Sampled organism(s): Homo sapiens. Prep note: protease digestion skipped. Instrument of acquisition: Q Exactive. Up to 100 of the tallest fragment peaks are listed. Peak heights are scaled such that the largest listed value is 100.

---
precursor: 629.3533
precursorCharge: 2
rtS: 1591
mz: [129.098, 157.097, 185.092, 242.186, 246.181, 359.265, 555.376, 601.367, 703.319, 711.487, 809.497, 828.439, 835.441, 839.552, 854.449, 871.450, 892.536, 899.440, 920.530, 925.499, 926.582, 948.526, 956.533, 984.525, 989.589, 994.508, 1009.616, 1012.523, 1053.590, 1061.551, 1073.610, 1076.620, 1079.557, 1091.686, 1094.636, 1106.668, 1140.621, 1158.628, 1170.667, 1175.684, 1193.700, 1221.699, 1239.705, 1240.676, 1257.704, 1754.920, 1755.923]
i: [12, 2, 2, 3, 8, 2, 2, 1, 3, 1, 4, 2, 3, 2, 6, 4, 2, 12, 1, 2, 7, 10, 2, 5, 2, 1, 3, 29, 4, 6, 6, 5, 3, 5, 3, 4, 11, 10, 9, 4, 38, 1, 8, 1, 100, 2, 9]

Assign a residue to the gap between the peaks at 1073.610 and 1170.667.
Gap: 97.057 | Match: proline (P) | Residue mass: 97.053

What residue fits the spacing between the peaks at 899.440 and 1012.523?
Here the gap is 113.083, a match for leucine or isoleucine (L/I) with its residue mass of 113.084.

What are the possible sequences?
SPM[Oxidation]SQRPVLKV
Probability correct: 99%
Runners-up: none found

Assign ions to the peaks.
157.10 a2
185.09 b2
246.18 y2
359.27 y3
703.32 b6
711.49 y6
835.44 b8-CH4SO
839.55 y7
871.45 a8
899.44 b8
926.58 y8
948.53 b9-CH4SO
984.53 a9
994.51 b9-H2O
1009.62 y9-CH4SO
1012.52 b9
1073.61 y9
1076.62 b10-CH4SO
1106.67 y10-CH4SO
1140.62 b10
1170.67 y10
1257.70 p

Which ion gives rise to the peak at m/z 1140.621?
The m/z 1140.621 peak is b10, meaning the first 10 residues (SPMSQRPVLK), charge 1+.